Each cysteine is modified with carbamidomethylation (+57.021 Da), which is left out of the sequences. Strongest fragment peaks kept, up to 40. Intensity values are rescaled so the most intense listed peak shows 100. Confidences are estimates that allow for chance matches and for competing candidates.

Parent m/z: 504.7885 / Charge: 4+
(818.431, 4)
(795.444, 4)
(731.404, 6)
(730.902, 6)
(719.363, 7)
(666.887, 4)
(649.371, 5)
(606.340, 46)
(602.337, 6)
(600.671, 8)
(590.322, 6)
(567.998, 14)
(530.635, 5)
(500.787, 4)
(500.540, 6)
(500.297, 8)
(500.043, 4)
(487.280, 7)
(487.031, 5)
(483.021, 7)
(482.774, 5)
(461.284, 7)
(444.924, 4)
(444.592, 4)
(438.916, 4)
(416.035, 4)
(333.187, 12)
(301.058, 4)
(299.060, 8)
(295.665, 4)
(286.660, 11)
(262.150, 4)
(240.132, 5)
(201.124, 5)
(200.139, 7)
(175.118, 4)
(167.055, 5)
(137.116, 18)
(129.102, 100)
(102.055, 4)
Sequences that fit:
* AKDLKEKKEKVEEKASR | high, 99%
PTMs: none
Monoisotopic mass: 2015.1375 Da
Precursor error: -6.2 ppm
Protein: Parathymosin (PTMS, P20962)
Location: 14-30
Taxon: Homo sapiens
Neutral mass: 2015.125 Da
Residues whose order the peaks leave open: L4-K5, K8-K10
Assigned peaks:
(818.431, 4) = y7
(795.444, 4) = unknown
(731.404, 6) = y12++ isotope
(730.902, 6) = y12++
(719.363, 7) = y6
(666.887, 4) = unknown
(649.371, 5) = unknown
(606.340, 46) = y15+++
(602.337, 6) = y10++
(600.671, 8) = unknown
(590.322, 6) = y5
(567.998, 14) = y14+++
(530.635, 5) = unknown
(500.787, 4) = unknown
(500.540, 6) = unknown
(500.297, 8) = unknown
(500.043, 4) = unknown
(487.280, 7) = y16++++ isotope
(487.031, 5) = y16++++
(483.021, 7) = unknown
(482.774, 5) = unknown
(461.284, 7) = y4
(444.924, 4) = y11+++ isotope
(444.592, 4) = y11+++
(438.916, 4) = unknown
(416.035, 4) = unknown
(333.187, 12) = y3
(301.058, 4) = unknown
(299.060, 8) = unknown
(295.665, 4) = y5++
(286.660, 11) = y5-H2O++
(262.150, 4) = y2
(240.132, 5) = unknown
(201.124, 5) = unknown
(200.139, 7) = b2
(175.118, 4) = y1
(167.055, 5) = unknown
(137.116, 18) = unknown
(129.102, 100) = unknown
(102.055, 4) = imm(E)

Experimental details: The sample was taken from Homo sapiens. Peptides were fragmented with HCD.